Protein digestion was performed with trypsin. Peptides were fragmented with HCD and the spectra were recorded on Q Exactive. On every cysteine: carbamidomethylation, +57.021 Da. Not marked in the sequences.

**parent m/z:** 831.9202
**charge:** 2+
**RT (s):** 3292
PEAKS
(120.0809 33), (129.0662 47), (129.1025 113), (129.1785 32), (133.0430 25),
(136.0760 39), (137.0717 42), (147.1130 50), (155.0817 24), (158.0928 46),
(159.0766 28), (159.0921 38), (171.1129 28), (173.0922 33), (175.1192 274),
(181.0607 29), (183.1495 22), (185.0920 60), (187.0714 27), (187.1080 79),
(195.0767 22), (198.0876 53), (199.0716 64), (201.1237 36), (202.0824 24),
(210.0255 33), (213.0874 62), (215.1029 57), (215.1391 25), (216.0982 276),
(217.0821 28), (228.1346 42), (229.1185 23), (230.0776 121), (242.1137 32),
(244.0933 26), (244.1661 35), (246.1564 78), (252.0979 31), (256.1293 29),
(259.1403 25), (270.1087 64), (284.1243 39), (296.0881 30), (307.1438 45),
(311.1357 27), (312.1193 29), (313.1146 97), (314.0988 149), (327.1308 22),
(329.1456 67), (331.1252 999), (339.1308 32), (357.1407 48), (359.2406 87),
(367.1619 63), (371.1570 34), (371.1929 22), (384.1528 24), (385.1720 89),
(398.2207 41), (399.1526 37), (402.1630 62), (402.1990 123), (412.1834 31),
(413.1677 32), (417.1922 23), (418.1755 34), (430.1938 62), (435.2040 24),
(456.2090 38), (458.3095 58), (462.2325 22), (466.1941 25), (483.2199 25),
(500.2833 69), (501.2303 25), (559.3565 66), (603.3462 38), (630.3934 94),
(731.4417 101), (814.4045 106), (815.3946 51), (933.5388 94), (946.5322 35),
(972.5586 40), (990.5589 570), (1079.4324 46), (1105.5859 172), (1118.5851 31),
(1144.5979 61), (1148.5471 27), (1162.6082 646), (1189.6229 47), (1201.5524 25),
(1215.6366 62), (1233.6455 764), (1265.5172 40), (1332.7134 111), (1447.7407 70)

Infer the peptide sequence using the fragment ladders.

Precursor m/z 831.9202, charge 2+, neutral mass 1661.826 Da.

y series, C-terminal end first, starting from the mass of water plus a proton (19.018):
y1 175.1192: +156.1014 = R
y2 246.1564: +71.0372 = A
y3 359.2406: +113.0842 = L/I
y4 458.3095: +99.0689 = V
y5 559.3565: +101.0470 = T
y6 630.3934: +71.0369 = A
y7 731.4417: +101.0483 = T
y9 933.5388: +202.0971 = a gap, perhaps A + M, or T + T
y10 990.5589: +57.0201 = G
y11 1105.5859: +115.0270 = D
y12 1162.6082: +57.0223 = G
y13 1233.6455: +71.0373 = A
y14 1332.7134: +99.0679 = V
y15 1447.7407: +115.0273 = D
MH+ minus the last y ion: 215.09 = a gap, perhaps N + T, or Q + S

b ions: N-terminus first, starting mass one proton (1.007):
b2 216.0982: +215.0909 = a gap, perhaps N + T, or Q + S
b3 331.1252: +115.0270 = D
b4 430.1938: +99.0686 = V
b5 501.2303: +71.0365 = A

What the steps support is [215.0909]DVAGDG[202.0971]TATVLAR; they leave the rest open. I and L are not distinguished.

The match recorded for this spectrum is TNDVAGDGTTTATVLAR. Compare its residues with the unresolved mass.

215.0909 Da is TN, whose residues add up to 215.091.
202.0971 Da is TT, whose residues add up to 202.095.
The whole peptide comes to 1661.822 Da, against 1661.826 measured.

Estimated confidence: 99%
Peaks accounted for: {"int. AG": 129.0662, "int. TA-H2O": 155.0817, "y1-NH3": 158.0928, "int. GT": 159.0766, "int. VA": 171.1129, "int. TA": 173.0922, "y1": 175.1192, "int. DV-CO": 187.1080, "b2-H2O": 198.0876, "b2-NH3": 199.0716, "int. TV": 201.1237, "int. ND-CO": 202.0824, "int. DV": 215.1029, "b2": 216.0982, "int. VAG": 228.1346, "int. ND": 230.0776, "int. AGD": 244.0933, "y2": 246.1564, "b3-H2O": 313.1146, "b3-NH3": 314.0988, "int. NDV": 329.1456, "b3": 331.1252, "y3": 359.2406, "a4": 402.1990, "b4-H2O": 412.1834, "b4-NH3": 413.1677, "b4": 430.1938, "y4": 458.3095, "b5-H2O": 483.2199, "b5": 501.2303, "y5": 559.3565, "y6": 630.3934, "y7": 731.4417, "y9": 933.5388, "y10": 990.5589, "y11": 1105.5859, "y12-H2O": 1144.5979, "y12": 1162.6082, "y13-H2O": 1215.6366, "y13": 1233.6455, "y14": 1332.7134, "y15": 1447.7407}